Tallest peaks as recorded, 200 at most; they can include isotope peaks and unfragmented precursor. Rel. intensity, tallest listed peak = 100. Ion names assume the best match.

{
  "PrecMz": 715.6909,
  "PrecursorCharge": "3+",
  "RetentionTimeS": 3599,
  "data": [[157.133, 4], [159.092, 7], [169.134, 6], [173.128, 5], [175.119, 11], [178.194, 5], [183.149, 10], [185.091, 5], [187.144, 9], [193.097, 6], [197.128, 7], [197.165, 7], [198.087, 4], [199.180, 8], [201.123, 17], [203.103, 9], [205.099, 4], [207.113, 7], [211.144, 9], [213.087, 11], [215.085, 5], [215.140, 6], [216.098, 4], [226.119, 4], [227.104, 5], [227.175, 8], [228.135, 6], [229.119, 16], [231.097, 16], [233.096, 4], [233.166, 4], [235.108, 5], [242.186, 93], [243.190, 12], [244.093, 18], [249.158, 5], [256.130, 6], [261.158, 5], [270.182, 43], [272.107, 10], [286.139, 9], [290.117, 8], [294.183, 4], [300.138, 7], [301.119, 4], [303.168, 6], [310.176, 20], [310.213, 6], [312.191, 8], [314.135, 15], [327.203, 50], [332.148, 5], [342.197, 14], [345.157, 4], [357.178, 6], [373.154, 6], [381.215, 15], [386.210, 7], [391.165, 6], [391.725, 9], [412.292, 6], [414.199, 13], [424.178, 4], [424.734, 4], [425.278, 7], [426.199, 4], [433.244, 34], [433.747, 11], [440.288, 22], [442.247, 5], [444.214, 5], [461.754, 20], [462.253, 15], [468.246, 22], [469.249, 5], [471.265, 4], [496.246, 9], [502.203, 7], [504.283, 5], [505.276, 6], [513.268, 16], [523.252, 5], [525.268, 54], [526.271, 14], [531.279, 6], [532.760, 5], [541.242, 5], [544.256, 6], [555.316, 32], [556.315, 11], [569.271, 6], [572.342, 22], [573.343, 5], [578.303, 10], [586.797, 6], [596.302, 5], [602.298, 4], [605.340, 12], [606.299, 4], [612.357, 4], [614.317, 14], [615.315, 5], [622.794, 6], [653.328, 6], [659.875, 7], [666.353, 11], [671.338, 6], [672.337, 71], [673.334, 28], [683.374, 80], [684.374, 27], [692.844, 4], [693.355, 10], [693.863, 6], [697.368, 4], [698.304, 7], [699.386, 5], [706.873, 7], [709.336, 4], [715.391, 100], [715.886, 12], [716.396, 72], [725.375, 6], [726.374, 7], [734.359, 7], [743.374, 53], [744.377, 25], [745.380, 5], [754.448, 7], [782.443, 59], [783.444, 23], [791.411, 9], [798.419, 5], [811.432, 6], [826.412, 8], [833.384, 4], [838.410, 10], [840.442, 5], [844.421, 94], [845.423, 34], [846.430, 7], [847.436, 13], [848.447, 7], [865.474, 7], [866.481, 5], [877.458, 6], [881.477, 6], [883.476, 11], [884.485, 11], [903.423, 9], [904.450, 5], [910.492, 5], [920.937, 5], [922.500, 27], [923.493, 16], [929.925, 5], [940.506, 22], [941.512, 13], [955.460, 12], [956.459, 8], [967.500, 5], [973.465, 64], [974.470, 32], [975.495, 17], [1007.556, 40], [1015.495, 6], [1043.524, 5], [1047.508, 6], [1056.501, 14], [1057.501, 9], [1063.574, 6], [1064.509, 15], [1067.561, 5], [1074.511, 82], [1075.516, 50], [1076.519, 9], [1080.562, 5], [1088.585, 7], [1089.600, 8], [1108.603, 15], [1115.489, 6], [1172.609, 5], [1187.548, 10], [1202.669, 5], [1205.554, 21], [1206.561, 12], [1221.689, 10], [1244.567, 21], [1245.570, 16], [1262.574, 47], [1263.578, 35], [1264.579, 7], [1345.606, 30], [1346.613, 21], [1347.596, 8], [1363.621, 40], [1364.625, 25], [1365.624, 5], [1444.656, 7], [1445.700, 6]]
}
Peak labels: 173.128 = internal-VT-CO; 198.087 = internal-GSA-H2O; 201.123 = internal-VT; 203.103 = internal-TE-CO; 205.099 = internal-FG; 207.113 = internal-AY-CO; 213.087 = internal-TE-H2O; 215.085 = internal-MT-H2O; 216.098 = internal-GSA; 228.135 = internal-QV; 229.119 = internal-LD; 231.097 = internal-TE; 233.096 = internal-MT; 235.108 = internal-AY; 242.186 = a2+; 243.190 = a2+ iso1; 244.093 = internal-DQ; 270.182 = b2+; 272.107 = internal-TGM-H2O; 286.139 = internal-GLD; 290.117 = internal-TGM; 310.176 = y2+; 314.135 = internal-TET-H2O; 327.203 = b3+; 332.148 = internal-TET; 357.178 = internal-LDQ; 381.215 = y3+; 391.165 = internal-TGMT; 412.292 = a4+; 414.199 = y8-NH3++; 440.288 = b4+; 468.246 = y4+; 469.249 = y4+ iso1; 525.268 = y5+; 526.271 = y5+ iso1; 555.316 = b5+; 556.315 = b5+ iso1; 666.353 = b6-NH3+; 672.337 = y6+; 673.334 = y6+ iso1; 683.374 = b6+; 684.374 = b6+ iso1; 743.374 = y7+; 744.377 = y7+ iso1; 745.380 = y7+ iso2; 754.448 = a7+; 782.443 = b7+; 783.444 = b7+ iso1; 826.412 = y8-H2O+; 844.421 = y8+; 845.423 = y8+ iso1; 846.430 = y8+ iso2; 865.474 = b8-H2O+; 866.481 = b8-H2O+ iso1; 922.500 = b9-H2O+; 929.925 = y18-NH3++; 940.506 = b9+; 941.512 = b9+ iso1; 955.460 = y9-H2O+; 956.459 = y9-H2O+ iso1; 973.465 = y9+; 974.470 = y9+ iso1; 1056.501 = y10-H2O+; 1057.501 = y10-H2O+ iso1; 1074.511 = y10+; 1075.516 = y10+ iso1; 1076.519 = y10+ iso2; 1172.609 = b11+; 1187.548 = y11-H2O+; 1205.554 = y11+; 1206.561 = y11+ iso1; 1244.567 = y12-H2O+; 1245.570 = y12-H2O+ iso1; 1262.574 = y12+; 1263.578 = y12+ iso1; 1264.579 = y12+ iso2; 1345.606 = y13-H2O+; 1346.613 = y13-H2O+ iso1; 1363.621 = y13+; 1364.625 = y13+ iso1; 1365.624 = y13+ iso2
Peptide: [Carbamidomethyl]-IVGLDQVTGMTETAFGSAYK (possible, 50%) / another sequence or form (possible, 50%)
Observed mass: 2144.051 Da

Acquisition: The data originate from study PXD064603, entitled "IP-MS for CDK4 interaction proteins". The biological source of the sample is Homo sapiens. Sample conditions: strain: HEK-293T; material: cells; genotype: Flag empty vector; treatment: anti-Flag immunoprecipitation; time: 48 h after transfection; extract: Flag M2-agarose pull-down, SDS-PAGE. Cleavage enzyme: trypsin. Instrument used: Orbitrap Fusion Lumos. Fragmentation used: HCD.